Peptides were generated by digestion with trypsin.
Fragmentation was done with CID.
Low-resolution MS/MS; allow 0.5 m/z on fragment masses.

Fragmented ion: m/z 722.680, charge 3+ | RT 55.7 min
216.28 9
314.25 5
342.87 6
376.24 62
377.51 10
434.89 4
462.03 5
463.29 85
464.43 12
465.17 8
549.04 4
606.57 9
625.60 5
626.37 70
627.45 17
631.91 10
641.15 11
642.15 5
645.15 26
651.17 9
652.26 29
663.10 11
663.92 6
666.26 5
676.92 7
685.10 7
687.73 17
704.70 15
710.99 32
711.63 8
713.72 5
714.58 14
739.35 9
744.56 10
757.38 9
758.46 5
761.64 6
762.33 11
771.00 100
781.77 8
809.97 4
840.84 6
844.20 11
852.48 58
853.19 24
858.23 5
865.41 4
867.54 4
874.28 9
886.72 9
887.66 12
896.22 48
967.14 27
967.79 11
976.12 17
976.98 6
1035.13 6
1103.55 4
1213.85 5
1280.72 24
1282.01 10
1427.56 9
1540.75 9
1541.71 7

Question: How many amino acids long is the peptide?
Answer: 17 amino acid residues.

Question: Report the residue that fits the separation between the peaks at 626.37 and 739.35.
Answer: Peak-to-peak difference 112.98; matches leucine or isoleucine (L/I), residue mass 113.08.

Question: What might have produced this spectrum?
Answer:
#1 NTPPTMDTDGSYFLYSK(+229.16)	99%

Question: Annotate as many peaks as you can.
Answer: 771.00 is b14 2+ | 463.29 is y2 | 626.37 is y3 | 376.24 is y1 | 852.48 is b15 2+ | 896.22 is b16 2+ | 967.14 is y15-H2O 2+ | 1280.72 is b12 | 976.12 is y15 2+ | 627.45 is y3 M+1 | 714.58 is b13 2+ | 464.43 is y2 M+1 | 641.15 is b12 2+ | 631.91 is b12-H2O 2+ | 739.35 is y4 | 757.38 is b7 | 886.72 is y5 or b16-H2O 2+ | 216.28 is b2 | 1540.75 is b14 | 1427.56 is b13 | 1541.71 is b14 M+1 | 858.23 is b8 | 758.46 is b7 M+1

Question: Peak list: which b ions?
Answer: b2, b7, b8, b12, b13, b14, b15 and b16.

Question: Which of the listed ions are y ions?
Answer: y1, y2, y3, y4 and y15.

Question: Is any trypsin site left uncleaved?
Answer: None.

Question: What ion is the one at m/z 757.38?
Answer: The peak at m/z 757.38 is assigned to b7, which represents the first 7 residues (NTPPTMD), charge 1+.